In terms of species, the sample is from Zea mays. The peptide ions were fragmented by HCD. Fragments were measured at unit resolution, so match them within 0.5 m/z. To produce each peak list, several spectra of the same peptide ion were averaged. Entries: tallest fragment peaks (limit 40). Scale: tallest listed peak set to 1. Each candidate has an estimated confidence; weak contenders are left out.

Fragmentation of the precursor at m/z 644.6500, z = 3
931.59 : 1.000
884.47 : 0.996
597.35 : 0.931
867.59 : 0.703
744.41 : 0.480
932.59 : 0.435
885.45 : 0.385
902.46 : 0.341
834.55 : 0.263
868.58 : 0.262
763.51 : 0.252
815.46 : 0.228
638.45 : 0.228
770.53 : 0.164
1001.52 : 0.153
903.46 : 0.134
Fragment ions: 763.51 [y7], 834.55 [y8], 931.59 [y9], 597.35 [b6], 744.41 [b7], 815.46 [b8], 902.46 [b9], 1001.52 [b10], 884.47 [b18-H2O(2+) or b9-H2O], 903.46 [b9 M+1], 932.59 [y9 M+1]
Assignment: HVGGDMFASVPAGDAILM(ox)K [strong, 90%]
Formula: C84H134N22O26S2; Theoretical neutral mass: 1930.9281 Da; Matched intensity: 75%; Backbone bonds with an ion: 7 of 18; Protein: Caffeic acid 3-O-methyltransferase (COMT, Q06509); Location: 248-266; Species: Zea mays; Stretches of unproven order: H1-M6, G13-K19